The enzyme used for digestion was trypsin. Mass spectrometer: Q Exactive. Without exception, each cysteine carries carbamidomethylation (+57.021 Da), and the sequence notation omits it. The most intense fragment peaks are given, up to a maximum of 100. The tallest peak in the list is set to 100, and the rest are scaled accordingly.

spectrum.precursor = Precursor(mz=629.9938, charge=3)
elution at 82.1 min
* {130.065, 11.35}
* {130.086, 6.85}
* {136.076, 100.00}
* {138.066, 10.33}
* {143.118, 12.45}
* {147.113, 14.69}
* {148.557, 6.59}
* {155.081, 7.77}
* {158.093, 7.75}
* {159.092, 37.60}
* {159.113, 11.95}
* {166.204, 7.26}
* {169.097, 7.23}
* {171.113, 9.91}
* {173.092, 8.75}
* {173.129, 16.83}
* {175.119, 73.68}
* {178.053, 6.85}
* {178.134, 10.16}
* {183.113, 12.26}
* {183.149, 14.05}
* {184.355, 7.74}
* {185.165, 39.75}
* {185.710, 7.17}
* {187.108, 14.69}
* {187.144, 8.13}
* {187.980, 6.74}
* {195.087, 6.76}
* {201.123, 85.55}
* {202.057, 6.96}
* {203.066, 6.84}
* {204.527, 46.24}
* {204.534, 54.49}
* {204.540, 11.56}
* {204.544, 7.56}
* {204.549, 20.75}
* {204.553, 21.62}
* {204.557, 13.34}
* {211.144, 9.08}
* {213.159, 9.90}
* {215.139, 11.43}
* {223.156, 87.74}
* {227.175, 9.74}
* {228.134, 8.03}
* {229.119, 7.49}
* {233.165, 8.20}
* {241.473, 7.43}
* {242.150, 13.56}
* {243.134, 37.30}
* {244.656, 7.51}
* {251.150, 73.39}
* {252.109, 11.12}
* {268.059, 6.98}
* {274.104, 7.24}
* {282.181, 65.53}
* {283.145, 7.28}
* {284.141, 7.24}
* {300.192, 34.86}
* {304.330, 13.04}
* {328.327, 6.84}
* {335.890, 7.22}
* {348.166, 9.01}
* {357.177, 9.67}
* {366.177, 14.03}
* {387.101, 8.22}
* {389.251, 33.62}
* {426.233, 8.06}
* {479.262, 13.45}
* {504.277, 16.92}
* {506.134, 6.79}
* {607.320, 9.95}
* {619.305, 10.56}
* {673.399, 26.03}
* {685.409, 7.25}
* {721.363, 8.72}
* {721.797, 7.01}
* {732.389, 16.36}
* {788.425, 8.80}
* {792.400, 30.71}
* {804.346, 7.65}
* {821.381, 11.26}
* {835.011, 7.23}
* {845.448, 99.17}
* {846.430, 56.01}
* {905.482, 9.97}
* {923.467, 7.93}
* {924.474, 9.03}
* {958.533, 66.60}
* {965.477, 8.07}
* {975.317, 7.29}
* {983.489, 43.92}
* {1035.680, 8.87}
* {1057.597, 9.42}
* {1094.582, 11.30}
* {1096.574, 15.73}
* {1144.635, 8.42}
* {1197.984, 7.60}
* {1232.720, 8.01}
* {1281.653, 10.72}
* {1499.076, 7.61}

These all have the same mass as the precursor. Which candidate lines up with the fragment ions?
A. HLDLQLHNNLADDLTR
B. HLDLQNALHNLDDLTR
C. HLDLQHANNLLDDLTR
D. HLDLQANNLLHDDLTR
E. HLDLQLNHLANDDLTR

B fits best. Count the b and y ions that match: 9 for A, 16 for B, 10 for C, 11 for D and 9 for E.

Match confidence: near certain
Labelled peaks:
175.119 y1
389.251 y3
504.277 y4
619.305 y5
732.389 y6
846.430 y7
983.489 y8
1096.574 y9
1281.653 y11
251.150 b2
366.177 b3
479.262 b4
607.320 b5
721.363 b6
792.400 b7
905.482 b8
158.093 y1-NH3
965.477 y8-H2O
348.166 b3-H2O
223.156 a2
357.177 int DLQ
Likely also present: ISVLGDALNSIR/2 at m/z 629.36, with b2 201.123, b3 300.192, y6 673.399, y7 788.425, y8 845.448, y9 958.533, y10 1057.597, y11 1144.635